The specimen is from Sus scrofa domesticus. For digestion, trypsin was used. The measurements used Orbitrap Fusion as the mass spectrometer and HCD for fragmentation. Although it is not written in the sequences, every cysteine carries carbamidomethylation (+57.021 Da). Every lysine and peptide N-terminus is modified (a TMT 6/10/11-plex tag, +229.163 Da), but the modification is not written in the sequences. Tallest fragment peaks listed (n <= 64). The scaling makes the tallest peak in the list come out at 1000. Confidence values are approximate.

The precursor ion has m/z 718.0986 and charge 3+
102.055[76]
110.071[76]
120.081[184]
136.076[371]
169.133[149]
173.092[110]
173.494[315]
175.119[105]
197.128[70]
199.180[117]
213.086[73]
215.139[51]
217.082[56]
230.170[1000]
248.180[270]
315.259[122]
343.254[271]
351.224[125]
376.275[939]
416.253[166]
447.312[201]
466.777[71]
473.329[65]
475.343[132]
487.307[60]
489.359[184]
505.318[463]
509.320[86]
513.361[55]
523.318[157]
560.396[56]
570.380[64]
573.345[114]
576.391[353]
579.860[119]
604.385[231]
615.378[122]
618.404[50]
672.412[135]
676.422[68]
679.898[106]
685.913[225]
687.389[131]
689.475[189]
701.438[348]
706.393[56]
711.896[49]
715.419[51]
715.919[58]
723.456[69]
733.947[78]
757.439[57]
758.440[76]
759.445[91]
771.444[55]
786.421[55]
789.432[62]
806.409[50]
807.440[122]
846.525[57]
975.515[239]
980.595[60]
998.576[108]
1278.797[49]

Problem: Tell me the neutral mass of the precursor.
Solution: Applying (m/z − 1.00728) × 3 yields 2151.274 Da.

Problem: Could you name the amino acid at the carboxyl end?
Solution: Lysine [K].

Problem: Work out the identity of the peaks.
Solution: 376.275 y1, 489.359 y2, 576.391 y3, 723.456 y4, 416.253 b3^2, 466.777 b4^2, 523.318 b5^2, 579.860 b6^2, 615.378 b7^2, 679.898 b8^2, 715.419 b9^2, 102.055 imm E, 120.081 imm F, 230.170 intact tag, 715.919 b9^2 isotope

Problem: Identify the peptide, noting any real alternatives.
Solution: EKDTLLAEAFSLK
Match probability: 99%
Competing matches: none found
Likely interfering peptide: TEIVSTDYNTLLTVK, charge 3, m/z 719.08; its peaks: 475.343 y2, 573.345 b3, 672.412 b4, 689.475 y4, 759.445 b5, 975.515 b7